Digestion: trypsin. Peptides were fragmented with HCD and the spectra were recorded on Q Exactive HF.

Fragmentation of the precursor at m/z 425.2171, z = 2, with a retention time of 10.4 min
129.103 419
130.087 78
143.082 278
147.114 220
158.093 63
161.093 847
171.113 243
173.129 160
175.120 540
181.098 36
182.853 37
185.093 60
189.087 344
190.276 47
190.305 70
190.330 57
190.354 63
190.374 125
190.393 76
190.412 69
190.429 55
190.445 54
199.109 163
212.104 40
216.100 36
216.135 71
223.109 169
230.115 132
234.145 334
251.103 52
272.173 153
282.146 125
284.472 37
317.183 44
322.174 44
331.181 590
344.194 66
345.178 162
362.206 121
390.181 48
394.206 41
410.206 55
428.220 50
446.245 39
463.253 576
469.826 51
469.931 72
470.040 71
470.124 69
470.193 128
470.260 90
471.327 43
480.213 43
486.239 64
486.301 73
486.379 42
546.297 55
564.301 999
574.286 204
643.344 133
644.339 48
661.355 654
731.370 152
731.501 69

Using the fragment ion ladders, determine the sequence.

Since the precursor at m/z 425.2171 has charge 2+, its neutral mass is 848.420 Da.

Stepping through the y ions from the C-terminus, beginning from water plus a proton (19.018):
y1 147.114: +128.096 = K
y2 234.145: +87.031 = S
y3 362.206: +128.061 = Q
y4 463.253: +101.047 = T
y5 564.301: +101.048 = T
y6 661.355: +97.054 = P
From the last y ion to the intact peptide (MH+): 188.07 = a gap that fits G + M, or S + T (order open)

Reading, N- to C-terminus: [188.07 Da]PTTQSK (unresolved stretches are given as masses).

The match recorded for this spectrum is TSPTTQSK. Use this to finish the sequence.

TS accounts for the 188.07 gap (calc. 188.080).
Whole peptide: calculated 848.424 Da, measured 848.420.

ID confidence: good, 90%
Interpreted peaks: y1-18 at 129.103, y1-17 at 130.087, y1 at 147.114, a2 at 161.093, internal PT-28 at 171.113, internal PT-18 at 181.098, internal SP at 185.093, b2 at 189.087, internal PT at 199.109, internal TQ-18 at 212.104, internal QS at 216.100, y2-18 at 216.135, internal TQ at 230.115, y2 at 234.145, y6-18^2+ at 322.174, y6^2+ at 331.181, y3-18 at 344.194, y3-17 at 345.178, y3 at 362.206, y4 at 463.253, y5-18 at 546.297, y5 at 564.301, y6-18 at 643.344, y6 at 661.355